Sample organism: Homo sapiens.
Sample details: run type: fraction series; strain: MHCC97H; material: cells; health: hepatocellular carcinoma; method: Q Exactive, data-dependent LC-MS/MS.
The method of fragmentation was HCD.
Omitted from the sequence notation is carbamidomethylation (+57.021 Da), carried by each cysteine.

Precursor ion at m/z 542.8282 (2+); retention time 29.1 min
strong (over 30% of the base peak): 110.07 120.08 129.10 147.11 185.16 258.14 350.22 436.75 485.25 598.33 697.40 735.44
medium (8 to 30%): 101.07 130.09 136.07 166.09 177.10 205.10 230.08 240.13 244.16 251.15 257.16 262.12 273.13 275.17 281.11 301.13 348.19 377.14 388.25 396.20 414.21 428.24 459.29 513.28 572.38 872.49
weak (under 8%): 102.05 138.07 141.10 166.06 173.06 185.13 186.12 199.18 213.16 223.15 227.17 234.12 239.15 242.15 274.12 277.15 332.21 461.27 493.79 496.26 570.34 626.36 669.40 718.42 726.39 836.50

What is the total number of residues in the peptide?
9 residues long.

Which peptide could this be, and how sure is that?
VLHYLAIQK - 99%

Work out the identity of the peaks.
101.07: immonium Q, 110.07: immonium H, 129.10: y(1)-H2O, 130.09: y(1)-NH3, 136.07: immonium Y, 147.11: y(1), 185.13: LA internal, 185.16: a(2), 213.16: b(2), 223.15: LH-CO internal, 242.15: IQ internal, 251.15: LH internal, 257.16: y(2)-H2O, 258.14: y(2)-NH3, 273.13: HY-CO internal, 275.17: y(2), 277.15: YL internal, 301.13: HY internal, 332.21: b(3)-H2O, 348.19: YLA internal, 350.22: b(3), 388.25: y(3), 414.21: LHY internal, 428.24: y(7)-NH3^2, 436.75: y(7)^2, 459.29: y(4), 461.27: YLAI internal, 485.25: HYLA internal, 513.28: b(4), 572.38: y(5), 626.36: b(5), 669.40: a(6), 697.40: b(6), 735.44: y(6), 872.49: y(7)

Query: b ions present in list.
b2, b3, b4, b5 and b6.